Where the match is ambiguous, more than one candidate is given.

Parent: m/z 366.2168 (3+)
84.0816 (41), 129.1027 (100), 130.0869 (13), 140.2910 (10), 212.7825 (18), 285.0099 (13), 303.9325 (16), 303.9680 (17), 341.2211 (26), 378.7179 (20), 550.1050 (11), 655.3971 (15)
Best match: AKETPKTPPK
Assignment confidence: tentative
Could also be: none in contention
Precursor neutral mass: 1095.629 Da
Assignments: 341.2211 (y3) | 378.7179 (b7 2+) | 129.1027 (y1-H2O) | 130.0869 (y1-NH3) | 84.0816 (imm(K-NH3))

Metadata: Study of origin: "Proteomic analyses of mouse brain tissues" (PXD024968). The sample was sourced from Mus musculus. The digest was prepared with trypsin. For these measurements the instrument was Q Exactive HF and fragmentation was done by HCD.